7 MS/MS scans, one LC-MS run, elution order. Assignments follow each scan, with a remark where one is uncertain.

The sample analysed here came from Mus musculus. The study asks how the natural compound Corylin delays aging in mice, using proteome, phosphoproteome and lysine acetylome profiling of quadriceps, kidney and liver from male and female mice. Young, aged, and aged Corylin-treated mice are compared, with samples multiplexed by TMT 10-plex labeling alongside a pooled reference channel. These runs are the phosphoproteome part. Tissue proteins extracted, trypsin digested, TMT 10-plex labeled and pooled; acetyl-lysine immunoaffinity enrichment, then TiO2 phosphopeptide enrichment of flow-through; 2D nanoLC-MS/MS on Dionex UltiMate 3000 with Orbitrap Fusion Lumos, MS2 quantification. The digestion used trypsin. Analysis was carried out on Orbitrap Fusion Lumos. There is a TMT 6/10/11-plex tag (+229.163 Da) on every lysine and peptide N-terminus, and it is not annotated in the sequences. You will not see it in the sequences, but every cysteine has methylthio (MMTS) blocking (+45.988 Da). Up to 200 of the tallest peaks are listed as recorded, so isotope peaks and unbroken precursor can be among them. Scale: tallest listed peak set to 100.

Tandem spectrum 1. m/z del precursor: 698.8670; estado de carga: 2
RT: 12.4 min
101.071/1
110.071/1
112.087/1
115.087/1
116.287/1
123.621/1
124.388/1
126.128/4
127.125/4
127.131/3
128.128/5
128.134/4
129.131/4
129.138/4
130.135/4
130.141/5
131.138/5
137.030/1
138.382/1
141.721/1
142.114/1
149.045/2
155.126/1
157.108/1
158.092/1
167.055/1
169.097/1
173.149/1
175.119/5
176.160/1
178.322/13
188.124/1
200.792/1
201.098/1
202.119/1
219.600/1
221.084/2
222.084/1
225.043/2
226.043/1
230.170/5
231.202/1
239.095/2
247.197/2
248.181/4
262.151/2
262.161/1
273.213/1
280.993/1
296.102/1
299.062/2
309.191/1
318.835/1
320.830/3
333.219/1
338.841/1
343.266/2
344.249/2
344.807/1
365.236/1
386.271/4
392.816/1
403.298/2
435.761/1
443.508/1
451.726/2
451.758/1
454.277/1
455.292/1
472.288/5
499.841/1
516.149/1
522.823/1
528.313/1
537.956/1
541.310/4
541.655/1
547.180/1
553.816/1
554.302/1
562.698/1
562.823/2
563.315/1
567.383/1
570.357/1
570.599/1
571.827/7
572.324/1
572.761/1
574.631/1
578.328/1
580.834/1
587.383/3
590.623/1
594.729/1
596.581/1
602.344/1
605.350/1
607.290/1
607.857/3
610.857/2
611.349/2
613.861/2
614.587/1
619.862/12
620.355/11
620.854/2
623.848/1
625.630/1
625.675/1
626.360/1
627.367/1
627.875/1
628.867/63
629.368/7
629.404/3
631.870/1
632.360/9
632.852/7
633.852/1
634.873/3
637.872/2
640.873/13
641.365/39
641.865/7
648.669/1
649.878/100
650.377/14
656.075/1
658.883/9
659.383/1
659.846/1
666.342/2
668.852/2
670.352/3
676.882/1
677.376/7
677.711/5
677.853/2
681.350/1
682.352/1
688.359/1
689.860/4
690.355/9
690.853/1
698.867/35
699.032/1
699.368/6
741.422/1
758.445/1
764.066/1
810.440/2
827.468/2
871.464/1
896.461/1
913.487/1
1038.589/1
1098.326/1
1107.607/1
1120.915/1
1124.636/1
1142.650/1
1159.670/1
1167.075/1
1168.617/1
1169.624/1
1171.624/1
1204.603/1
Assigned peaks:
y1 175.12
y2 262.15
y4 472.29
b1 386.27
b3 629.40
b4 758.45
y1-H2O 157.11
y1-NH3 158.09
y4-H2O 454.28
y5-H3PO4 541.31
y6-H3PO4 670.35
y8-H3PO4 913.49
b2-H2O 455.29
b4-NH3 741.42
b5-H3PO4 827.47
b8-H3PO4 1124.64
b8-H2O 1204.60
b8-H3PO4^2 562.82
parent-H3PO4^2 649.88
parent-H2O^2 689.86
parent-NH3^2 690.36
parent^2 698.87
imm(R-NH3) 112.09
tag ion 230.17
tag reporter 126.13
tag reporter 127.13
tag reporter 127.13
tag reporter 128.13
tag reporter 128.13
tag reporter 129.13
tag reporter 129.14
tag reporter 130.14
tag reporter 130.14
tag reporter 131.14
parent-H3PO4^2 13C 650.38
parent-NH3^2 13C 690.85
parent^2 13C 699.37
Match: RSRES(+79.97)PLSR
Certainty: high
Mods: phosphorylation on S5 | Molecular formula: C51[13C]4H99N19[15N]O20P | Precursor error: +0.6 ppm | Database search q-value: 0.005 | Order not fixed by the main ion series: S2-R3, P6-L7

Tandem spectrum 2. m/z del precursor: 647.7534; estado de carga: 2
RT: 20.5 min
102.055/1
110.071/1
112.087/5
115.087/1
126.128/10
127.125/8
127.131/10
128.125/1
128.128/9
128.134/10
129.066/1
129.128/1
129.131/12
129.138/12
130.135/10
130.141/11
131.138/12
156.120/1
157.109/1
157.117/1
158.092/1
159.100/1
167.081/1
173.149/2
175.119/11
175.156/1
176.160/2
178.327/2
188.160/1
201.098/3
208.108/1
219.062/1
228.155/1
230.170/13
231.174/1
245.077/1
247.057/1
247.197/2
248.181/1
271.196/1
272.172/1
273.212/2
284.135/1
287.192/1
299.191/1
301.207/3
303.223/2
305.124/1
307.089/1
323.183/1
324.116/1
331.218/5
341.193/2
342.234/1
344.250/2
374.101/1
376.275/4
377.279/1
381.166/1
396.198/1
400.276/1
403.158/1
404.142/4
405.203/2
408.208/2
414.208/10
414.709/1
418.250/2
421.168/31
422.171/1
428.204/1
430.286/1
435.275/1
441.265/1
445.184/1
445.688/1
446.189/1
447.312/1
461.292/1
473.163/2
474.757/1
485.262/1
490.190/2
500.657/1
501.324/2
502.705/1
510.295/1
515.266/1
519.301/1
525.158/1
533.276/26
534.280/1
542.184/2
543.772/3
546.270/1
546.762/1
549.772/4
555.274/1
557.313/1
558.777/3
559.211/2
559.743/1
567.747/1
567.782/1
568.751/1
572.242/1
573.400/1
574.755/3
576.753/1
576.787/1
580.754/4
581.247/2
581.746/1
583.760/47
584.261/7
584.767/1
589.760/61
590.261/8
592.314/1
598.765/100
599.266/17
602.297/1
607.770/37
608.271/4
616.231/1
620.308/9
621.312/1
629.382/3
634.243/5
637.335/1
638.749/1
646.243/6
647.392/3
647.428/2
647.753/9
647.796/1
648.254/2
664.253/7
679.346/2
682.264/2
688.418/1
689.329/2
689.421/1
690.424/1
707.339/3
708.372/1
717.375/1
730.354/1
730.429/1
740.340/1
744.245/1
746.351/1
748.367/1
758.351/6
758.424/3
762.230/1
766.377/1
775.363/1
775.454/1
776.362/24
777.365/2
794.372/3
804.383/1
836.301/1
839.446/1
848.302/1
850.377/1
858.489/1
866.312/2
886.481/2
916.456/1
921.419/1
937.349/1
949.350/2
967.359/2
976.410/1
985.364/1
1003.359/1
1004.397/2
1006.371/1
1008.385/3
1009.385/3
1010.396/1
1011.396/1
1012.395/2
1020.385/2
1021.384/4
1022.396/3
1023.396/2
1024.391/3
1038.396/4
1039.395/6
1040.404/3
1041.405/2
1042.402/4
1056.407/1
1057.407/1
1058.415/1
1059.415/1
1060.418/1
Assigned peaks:
y1 175.12
y2 324.12
y3 421.17
y6 762.23
b1 331.22
b2 418.25
b3 533.28
b4 620.31
b5 707.34
y1-H2O 157.11
y1-NH3 158.09
y2-NH3 307.09
y3-H2O 403.16
y3-NH3 404.14
y4-H3PO4 490.19
y6-H3PO4 664.25
y8-H3PO4 866.31
b3-H2O 515.27
b4-H2O 602.30
b5-H2O 689.33
b6-H3PO4 776.36
a1 303.22
a4 592.31
a5 679.35
parent-H3PO4^2 598.77
parent-H2O^2 638.75
parent^2 647.75
PC-CO internal 219.06
PC internal 247.06
imm(R-NH3) 112.09
tag ion 230.17
tag reporter 126.13
tag reporter 127.13
tag reporter 127.13
tag reporter 128.13
tag reporter 128.13
tag reporter 128.13
tag reporter 129.13
tag reporter 129.13
tag reporter 129.14
tag reporter 130.14
tag reporter 130.14
tag reporter 131.14
tag ion 13C 231.17
y3 13C 422.17
b3 13C 534.28
parent-H3PO4^2 13C 599.27
b4 13C 621.31
parent^2 13C 648.25
b6-H3PO4 13C 777.37
Match: TSDSSS(+79.97)PCR
Certainty: high
Mods: phosphorylation on S6 | Molecular formula: C43[13C]4H81N13[15N]O22PS2 | Precursor error: -0.8 ppm | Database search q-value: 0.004 | Order not fixed by the main ion series: none

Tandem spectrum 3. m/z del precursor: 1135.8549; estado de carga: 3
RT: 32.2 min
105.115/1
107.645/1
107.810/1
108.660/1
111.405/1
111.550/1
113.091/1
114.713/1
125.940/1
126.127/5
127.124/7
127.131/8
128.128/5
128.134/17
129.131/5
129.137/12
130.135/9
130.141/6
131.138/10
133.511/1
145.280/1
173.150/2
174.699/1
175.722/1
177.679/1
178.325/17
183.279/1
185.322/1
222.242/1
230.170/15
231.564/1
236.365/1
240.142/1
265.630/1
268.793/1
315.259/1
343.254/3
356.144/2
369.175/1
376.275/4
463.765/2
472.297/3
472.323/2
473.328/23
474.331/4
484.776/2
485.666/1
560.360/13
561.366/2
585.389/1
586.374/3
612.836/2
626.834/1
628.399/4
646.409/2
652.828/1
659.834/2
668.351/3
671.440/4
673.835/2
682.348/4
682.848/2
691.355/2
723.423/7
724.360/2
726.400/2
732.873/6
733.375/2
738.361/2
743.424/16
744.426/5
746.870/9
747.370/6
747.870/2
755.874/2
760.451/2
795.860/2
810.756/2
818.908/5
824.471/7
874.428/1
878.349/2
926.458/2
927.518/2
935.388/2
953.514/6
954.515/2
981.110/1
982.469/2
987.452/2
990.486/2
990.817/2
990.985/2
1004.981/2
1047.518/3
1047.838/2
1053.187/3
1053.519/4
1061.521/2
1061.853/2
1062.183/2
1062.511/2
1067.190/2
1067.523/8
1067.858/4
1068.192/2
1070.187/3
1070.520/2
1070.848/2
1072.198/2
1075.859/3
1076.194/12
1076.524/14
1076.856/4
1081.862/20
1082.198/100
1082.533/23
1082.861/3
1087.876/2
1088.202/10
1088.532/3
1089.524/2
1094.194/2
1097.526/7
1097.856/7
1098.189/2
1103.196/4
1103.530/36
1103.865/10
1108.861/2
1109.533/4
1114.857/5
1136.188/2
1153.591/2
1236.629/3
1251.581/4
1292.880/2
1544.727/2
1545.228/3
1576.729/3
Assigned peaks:
y1 376.28
y2 473.33
y3 560.36
y4 723.42
y5 824.47
y6 953.51
y8 1153.59
b1 343.25
b2 472.30
b3 628.40
b4 743.42
b10^2 795.86
y9-CH4SO 1236.63
b4-NH3 726.40
b6-H3PO4^2 484.78
b9-H3PO4^2 682.35
b10-H3PO4^2 746.87
a1 315.26
parent-H3PO4^3 1103.20
EEP internal 356.14
tag ion 230.17
tag reporter 126.13
tag reporter 127.12
tag reporter 127.13
tag reporter 128.13
tag reporter 128.13
tag reporter 129.13
tag reporter 129.14
tag reporter 130.14
tag reporter 130.14
tag reporter 131.14
y2 13C 474.33
y3 13C 561.37
b9-H3PO4^2 13C 682.85
b4 13C 744.43
b10-H3PO4^2 13C 747.37
b10-H3PO4^2 13C2 747.87
y6 13C 954.52
Match: IERDS(+79.97)REHEEPTTSEM(+15.99)AEETYSPK
Certainty: medium
Close rivals: IERDSREHEEPTTS(+79.97)EM(+15.99)AEETYSPK, very low; IERDSREHEEPTT(+79.97)SEM(+15.99)AEETYSPK, very low; IERDSREHEEPT(+79.97)TSEM(+15.99)AEETYSPK, very low
The fragments leave the site open.

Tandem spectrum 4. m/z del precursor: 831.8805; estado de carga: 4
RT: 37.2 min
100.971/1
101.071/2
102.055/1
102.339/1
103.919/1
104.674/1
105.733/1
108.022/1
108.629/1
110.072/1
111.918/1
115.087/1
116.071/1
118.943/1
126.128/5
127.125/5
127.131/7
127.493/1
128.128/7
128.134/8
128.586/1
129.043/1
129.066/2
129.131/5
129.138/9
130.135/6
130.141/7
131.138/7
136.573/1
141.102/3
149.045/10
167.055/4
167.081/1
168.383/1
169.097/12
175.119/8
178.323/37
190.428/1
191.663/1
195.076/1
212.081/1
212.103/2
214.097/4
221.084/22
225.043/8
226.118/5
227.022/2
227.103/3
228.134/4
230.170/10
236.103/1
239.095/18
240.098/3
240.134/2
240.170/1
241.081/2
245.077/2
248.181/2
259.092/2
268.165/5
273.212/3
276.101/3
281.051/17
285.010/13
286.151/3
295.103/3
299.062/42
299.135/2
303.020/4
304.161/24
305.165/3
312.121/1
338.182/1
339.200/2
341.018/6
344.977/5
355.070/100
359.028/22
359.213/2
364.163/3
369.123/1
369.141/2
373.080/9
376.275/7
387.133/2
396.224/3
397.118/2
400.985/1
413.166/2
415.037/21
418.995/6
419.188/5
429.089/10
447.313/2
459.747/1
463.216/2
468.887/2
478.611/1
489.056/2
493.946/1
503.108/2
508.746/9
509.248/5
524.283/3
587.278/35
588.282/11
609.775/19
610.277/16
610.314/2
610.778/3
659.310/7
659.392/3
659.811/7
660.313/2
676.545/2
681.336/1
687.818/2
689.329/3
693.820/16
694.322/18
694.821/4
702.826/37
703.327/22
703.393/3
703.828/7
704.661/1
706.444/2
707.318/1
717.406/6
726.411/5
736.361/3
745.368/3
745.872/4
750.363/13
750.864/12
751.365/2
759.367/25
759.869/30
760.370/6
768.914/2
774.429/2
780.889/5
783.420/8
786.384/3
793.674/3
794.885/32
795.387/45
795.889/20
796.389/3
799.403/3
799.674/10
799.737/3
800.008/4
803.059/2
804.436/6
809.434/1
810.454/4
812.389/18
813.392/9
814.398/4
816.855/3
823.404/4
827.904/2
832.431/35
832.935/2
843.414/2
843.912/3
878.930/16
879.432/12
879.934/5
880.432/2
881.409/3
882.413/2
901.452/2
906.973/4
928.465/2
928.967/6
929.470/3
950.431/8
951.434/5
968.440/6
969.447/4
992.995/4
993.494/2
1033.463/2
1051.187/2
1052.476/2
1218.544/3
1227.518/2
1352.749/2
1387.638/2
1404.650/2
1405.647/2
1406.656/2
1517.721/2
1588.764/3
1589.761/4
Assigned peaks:
y1 175.12
y2 304.16
y3 419.19
y5 587.28
y7 812.39
b1 359.21
b6 901.45
b7^2 508.75
b9 1218.54
b9^2 609.78
b10^2 659.31
b11 1404.65
b11^2 702.83
b12 1517.72
b12^2 759.37
b13 1588.76
b13^2 794.89
b14^2 843.41
b15^2 878.93
b16^2 928.47
y2-H2O 286.15
y8-H3PO4 881.41
y9-H3PO4 968.44
b11-H2O^2 693.82
b12-H2O^2 750.36
APA internal 240.13
PAV internal 268.17
APAV internal 339.20
PAVQ internal 396.22
PADE internal 413.17
PAVQQ internal 524.28
imm(Q) 101.07
imm(E) 102.06
tag ion 230.17
tag reporter 126.13
tag reporter 127.13
tag reporter 127.13
tag reporter 128.13
tag reporter 128.13
tag reporter 129.13
tag reporter 129.14
tag reporter 130.14
tag reporter 130.14
tag reporter 131.14
y2 13C 305.17
b7^2 13C 509.25
y5 13C 588.28
b9^2 13C 610.28
b9^2 13C2 610.78
b10^2 13C 659.81
b10^2 13C2 660.31
b11-H2O^2 13C 694.32
b11-H2O^2 13C2 694.82
b11^2 13C 703.33
b11^2 13C2 703.83
b12-H2O^2 13C 750.86
b12-H2O^2 13C2 751.37
b12^2 13C 759.87
b12^2 13C2 760.37
b13^2 13C 795.39
b13^2 13C2 795.89
b13^2 13C3 796.39
y7 13C 813.39
y7 13C2 814.40
b14^2 13C 843.91
b15^2 13C 879.43
b15^2 13C2 879.93
b15^2 13C3 880.43
y8-H3PO4 13C 882.41
y9-H3PO4 13C 969.45
b11 13C 1405.65
b11 13C2 1406.66
b13 13C 1589.76
Match: EARGEEDSDVSLAPAVQQM(+15.99)SS(+79.97)PQPADER
Certainty: fairly high
Close rivals: EARGEEDSDVSLAPAVQQM(+15.99)S(+79.97)SPQPADER, very low
The fragments leave the site open.
Mods: oxidation on M19 and phosphorylation on S21 | Molecular formula: C129[13C]4H216N38[15N]O56PS | Precursor error: +3.4 ppm | Order not fixed by the main ion series: A2-E6, S8-D9, Q17-S21, P22-Q23, P24-A25

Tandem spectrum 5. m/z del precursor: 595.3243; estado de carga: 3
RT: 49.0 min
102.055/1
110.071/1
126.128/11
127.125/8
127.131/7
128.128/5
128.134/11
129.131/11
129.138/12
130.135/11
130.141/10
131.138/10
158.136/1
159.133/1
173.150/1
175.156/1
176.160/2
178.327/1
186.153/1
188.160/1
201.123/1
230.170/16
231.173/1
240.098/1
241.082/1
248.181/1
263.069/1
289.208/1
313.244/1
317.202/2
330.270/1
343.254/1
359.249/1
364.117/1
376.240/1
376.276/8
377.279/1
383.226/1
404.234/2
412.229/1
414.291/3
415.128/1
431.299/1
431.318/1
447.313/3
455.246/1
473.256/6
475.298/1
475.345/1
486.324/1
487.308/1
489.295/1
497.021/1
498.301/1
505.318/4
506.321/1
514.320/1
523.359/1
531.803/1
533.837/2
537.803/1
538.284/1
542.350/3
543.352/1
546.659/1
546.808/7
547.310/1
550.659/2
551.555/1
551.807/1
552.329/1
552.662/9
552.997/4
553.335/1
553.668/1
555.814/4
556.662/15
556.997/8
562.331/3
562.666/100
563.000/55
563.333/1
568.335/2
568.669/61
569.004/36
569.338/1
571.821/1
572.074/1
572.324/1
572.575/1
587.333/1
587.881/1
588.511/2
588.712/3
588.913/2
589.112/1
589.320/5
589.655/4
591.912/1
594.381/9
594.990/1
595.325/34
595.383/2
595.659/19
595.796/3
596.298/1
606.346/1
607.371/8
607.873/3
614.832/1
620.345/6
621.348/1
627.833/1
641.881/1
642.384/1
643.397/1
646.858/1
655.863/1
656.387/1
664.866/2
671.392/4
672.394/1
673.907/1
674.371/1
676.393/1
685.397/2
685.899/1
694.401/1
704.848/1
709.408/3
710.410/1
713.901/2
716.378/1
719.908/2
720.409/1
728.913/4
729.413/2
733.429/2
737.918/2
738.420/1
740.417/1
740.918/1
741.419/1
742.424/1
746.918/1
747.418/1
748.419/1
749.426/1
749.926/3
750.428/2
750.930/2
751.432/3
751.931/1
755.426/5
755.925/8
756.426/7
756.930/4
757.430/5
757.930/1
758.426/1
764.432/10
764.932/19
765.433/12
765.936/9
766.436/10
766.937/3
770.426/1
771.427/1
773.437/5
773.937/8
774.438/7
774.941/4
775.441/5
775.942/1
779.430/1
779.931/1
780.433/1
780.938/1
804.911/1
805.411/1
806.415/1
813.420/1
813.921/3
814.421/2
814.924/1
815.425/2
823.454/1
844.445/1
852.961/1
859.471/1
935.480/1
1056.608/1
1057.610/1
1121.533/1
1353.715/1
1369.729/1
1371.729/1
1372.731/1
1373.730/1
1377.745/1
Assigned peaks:
y1 376.28
y2 447.31
y4 709.41
y5^2 533.84
y6^2 607.37
b1 317.20
b2 404.23
b5^2 538.28
b8^2 704.85
y1-NH3 359.25
y7-H3PO4^2 641.88
y8-H3PO4^2 685.40
b3-H3PO4 473.26
b5-H3PO4^2 489.30
b6-H3PO4^2 546.81
b7-H3PO4^2 620.35
b8-H3PO4^2 655.86
a1 289.21
a2 376.24
parent-H3PO4^3 562.67
parent-H2O^3 589.32
parent^3 595.33
tag ion 230.17
tag reporter 126.13
tag reporter 127.13
tag reporter 127.13
tag reporter 128.13
tag reporter 128.13
tag reporter 129.13
tag reporter 129.14
tag reporter 130.14
tag reporter 130.14
tag reporter 131.14
tag ion 13C 231.17
y1 13C 377.28
b6-H3PO4^2 13C 547.31
parent-H3PO4^3 13C 563.00
parent-H3PO4^3 13C2 563.33
parent-H2O^3 13C 589.66
parent^3 13C 595.66
y6^2 13C 607.87
y7-H3PO4^2 13C 642.38
y8-H3PO4^2 13C 685.90
y4 13C 710.41
Match: SSS(+79.97)FKDFAK
Certainty: high
Mods: phosphorylation on S3 | Molecular formula: C70[13C]12H130N14[15N]3O24P | Precursor error: -0.8 ppm | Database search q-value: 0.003 | Order not fixed by the main ion series: D6-F7

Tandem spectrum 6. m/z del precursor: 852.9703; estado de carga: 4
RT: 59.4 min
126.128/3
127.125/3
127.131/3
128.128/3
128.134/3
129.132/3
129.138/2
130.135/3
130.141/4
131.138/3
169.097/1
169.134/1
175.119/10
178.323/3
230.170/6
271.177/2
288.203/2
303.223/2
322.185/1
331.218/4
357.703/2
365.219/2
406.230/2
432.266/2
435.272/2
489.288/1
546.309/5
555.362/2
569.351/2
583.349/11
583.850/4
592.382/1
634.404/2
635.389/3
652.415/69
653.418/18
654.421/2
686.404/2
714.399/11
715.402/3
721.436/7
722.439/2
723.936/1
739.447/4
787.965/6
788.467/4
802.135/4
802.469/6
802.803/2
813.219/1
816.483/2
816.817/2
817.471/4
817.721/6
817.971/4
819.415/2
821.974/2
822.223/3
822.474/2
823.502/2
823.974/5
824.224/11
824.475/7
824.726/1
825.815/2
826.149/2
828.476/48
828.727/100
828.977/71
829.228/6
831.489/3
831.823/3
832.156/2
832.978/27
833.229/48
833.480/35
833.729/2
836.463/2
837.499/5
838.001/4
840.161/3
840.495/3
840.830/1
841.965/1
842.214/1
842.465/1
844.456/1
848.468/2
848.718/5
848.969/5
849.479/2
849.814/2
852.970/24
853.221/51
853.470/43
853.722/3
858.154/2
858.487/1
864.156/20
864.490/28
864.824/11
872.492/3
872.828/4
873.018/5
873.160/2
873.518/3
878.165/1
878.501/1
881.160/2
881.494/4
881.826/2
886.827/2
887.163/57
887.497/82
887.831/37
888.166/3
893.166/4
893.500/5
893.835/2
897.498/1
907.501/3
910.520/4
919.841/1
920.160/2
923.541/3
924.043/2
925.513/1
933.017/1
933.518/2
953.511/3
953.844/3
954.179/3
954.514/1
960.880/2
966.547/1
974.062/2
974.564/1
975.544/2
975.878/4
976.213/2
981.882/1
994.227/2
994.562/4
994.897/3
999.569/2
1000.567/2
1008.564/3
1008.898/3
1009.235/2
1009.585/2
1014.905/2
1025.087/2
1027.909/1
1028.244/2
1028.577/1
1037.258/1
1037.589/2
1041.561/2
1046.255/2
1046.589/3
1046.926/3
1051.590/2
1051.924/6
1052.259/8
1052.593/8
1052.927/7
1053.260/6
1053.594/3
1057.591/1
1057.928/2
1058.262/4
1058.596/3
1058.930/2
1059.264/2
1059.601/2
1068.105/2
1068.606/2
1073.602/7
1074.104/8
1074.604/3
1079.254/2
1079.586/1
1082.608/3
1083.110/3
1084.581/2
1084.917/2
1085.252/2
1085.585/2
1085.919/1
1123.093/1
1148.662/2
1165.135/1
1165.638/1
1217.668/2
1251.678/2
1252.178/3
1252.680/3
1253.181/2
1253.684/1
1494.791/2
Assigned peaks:
y1 175.12
y2 288.20
y5 555.36
y6 652.42
y7 819.42
b1 331.22
b2 432.27
b3 489.29
b4 546.31
b6 714.40
b8 910.52
b9 1009.59
b10^2 583.35
b13^2 723.94
b15^2 787.97
b16^2 837.50
b17^2 873.02
b18^2 923.54
b19^2 974.06
b21^2 1068.11
b23^3 802.14
b24^3 825.82
b25^3 864.16
y2-NH3 271.18
y6-NH3 635.39
y7-H3PO4 721.44
y8-H3PO4 836.46
y9-H3PO4 907.50
y18-H3PO4^2 897.50
y19-H3PO4^2 933.02
y21-H3PO4^2 1025.09
y22-H3PO4^2 1073.60
b10-NH3 1148.66
a1 303.22
a6 686.40
parent-H3PO4^4 828.48
parent-H2O^4 848.47
parent-NH3^4 848.72
parent^4 852.97
PA internal 169.10
PAPV internal 365.22
tag ion 230.17
tag reporter 126.13
tag reporter 127.13
tag reporter 127.13
tag reporter 128.13
tag reporter 128.13
tag reporter 129.13
tag reporter 129.14
tag reporter 130.14
tag reporter 130.14
tag reporter 131.14
b10^2 13C 583.85
y6 13C 653.42
y6 13C2 654.42
b6 13C 715.40
y7-H3PO4 13C 722.44
b15^2 13C 788.47
b23^3 13C 802.47
b23^3 13C2 802.80
b24^3 13C 826.15
parent-H3PO4^4 13C 828.73
parent-H3PO4^4 13C2 828.98
parent-H3PO4^4 13C3 829.23
b16^2 13C 838.00
parent-NH3^4 13C 848.97
parent^4 13C 853.22
parent^4 13C2 853.47
parent^4 13C3 853.72
b25^3 13C 864.49
b25^3 13C2 864.82
b17^2 13C 873.52
b18^2 13C 924.04
y19-H3PO4^2 13C 933.52
b19^2 13C 974.56
b21^2 13C 1068.61
y22-H3PO4^2 13C 1074.10
y22-H3PO4^2 13C2 1074.60
Match: TTGGPAPVVRPAIAGVATTTSLRADS(+79.97)PPAVIR
Certainty: high
Mods: phosphorylation on S26 | Molecular formula: C143[13C]4H252N42[15N]O47P | Precursor error: +0.8 ppm | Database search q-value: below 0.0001 | Order not fixed by the main ion series: P5-A6, P7-V8, P11-I13, A14-G15, T20-S21, L22-R23, P28-V30

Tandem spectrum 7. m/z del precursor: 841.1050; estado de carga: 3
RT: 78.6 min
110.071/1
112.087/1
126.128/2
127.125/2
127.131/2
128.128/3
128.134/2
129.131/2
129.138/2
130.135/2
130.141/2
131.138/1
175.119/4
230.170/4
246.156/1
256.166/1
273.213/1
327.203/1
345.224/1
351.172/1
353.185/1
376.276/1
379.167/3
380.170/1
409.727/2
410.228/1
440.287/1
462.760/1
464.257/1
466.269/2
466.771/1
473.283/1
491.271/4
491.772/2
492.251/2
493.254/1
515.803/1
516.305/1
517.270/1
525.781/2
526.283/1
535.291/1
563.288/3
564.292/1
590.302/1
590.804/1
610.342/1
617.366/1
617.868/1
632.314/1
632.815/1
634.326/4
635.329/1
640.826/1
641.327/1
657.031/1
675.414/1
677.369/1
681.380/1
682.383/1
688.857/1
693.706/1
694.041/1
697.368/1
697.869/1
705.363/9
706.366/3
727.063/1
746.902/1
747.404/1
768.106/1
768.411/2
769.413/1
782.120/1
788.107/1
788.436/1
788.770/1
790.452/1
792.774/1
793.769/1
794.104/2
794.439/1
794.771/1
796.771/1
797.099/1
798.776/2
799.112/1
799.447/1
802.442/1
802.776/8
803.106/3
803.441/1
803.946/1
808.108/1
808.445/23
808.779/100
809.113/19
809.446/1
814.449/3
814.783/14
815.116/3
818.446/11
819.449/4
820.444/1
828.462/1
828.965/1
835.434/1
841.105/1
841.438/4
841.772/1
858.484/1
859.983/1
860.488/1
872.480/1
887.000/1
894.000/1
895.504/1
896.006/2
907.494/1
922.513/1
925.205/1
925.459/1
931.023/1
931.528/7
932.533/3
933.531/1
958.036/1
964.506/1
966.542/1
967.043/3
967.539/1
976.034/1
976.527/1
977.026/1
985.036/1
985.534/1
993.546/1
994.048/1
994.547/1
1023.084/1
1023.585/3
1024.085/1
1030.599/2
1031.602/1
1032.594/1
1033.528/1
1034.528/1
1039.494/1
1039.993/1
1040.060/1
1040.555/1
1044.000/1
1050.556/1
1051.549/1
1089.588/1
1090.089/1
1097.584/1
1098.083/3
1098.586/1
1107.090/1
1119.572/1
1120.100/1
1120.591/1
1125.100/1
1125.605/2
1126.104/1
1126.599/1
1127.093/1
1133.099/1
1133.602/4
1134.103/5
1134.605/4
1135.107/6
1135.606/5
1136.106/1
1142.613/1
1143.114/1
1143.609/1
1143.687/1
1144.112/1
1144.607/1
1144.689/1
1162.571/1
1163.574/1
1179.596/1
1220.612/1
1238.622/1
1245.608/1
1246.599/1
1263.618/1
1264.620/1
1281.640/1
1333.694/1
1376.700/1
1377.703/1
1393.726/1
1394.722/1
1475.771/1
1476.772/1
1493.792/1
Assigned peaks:
y1 175.12
y2 246.16
y3 345.22
y4 473.28
y5 610.34
y6 681.38
y7 768.41
y8^2 462.76
y9^2 491.27
b1 379.17
b2 492.25
b3 563.29
b4 634.33
b5 705.36
b6 818.45
b7 931.53
b8 1030.60
b9 1143.69
y8-NH3 907.49
y9-NH3 964.51
y10-H3PO4 1050.56
y10-H3PO4^2 525.78
y11-H3PO4 1179.60
y11-H3PO4^2 590.30
y12-H3PO4^2 640.83
y13-H3PO4 1393.73
y13-H3PO4^2 697.37
y14-H3PO4^2 746.90
y16-H3PO4^2 859.98
y17-H3PO4^2 895.50
y18-H3PO4^2 931.02
y19-H3PO4^2 966.54
y20-H3PO4^2 1023.08
b14-H3PO4^2 828.46
b17-H3PO4^2 976.03
b18-H3PO4^2 1040.06
b19-H3PO4^2 1089.59
b20-H3PO4^2 1125.10
a1 351.17
a2 464.26
a3 535.29
a5 677.37
a6 790.45
parent-H3PO4^3 808.45
parent-NH3^3 835.43
parent^3 841.11
LAA internal 256.17
LAAA internal 327.20
imm(H) 110.07
imm(R-NH3) 112.09
tag ion 230.17
tag reporter 126.13
tag reporter 127.13
tag reporter 127.13
tag reporter 128.13
tag reporter 128.13
tag reporter 129.13
tag reporter 129.14
tag reporter 130.14
tag reporter 130.14
tag reporter 131.14
b1 13C 380.17
y9^2 13C 491.77
b2 13C 493.25
y10-H3PO4^2 13C 526.28
b3 13C 564.29
y11-H3PO4^2 13C 590.80
b4 13C 635.33
y12-H3PO4^2 13C 641.33
y6 13C 682.38
y13-H3PO4^2 13C 697.87
b5 13C 706.37
y14-H3PO4^2 13C 747.40
y7 13C 769.41
b6 13C 819.45
b14-H3PO4^2 13C 828.97
y16-H3PO4^2 13C 860.49
b7 13C 932.53
b7 13C2 933.53
y19-H3PO4^2 13C 967.04
y19-H3PO4^2 13C2 967.54
b17-H3PO4^2 13C 976.53
b17-H3PO4^2 13C2 977.03
y20-H3PO4^2 13C 1023.59
y20-H3PO4^2 13C2 1024.09
b8 13C 1031.60
b20-H3PO4^2 13C 1125.61
b20-H3PO4^2 13C2 1126.10
b20-H3PO4^2 13C3 1126.60
y13-H3PO4 13C 1394.72
Match: CLAAALIVLTES(+79.97)GRSAHQVAR
Certainty: fairly high
Close rivals: CLAAALIVLT(+79.97)ESGRSAHQVAR, very low
The fragments leave the site open.
Mods: phosphorylation on S12 | Molecular formula: C101[13C]4H183N31[15N]O33PS2 | Precursor error: +0.9 ppm | Order not fixed by the main ion series: T10-S12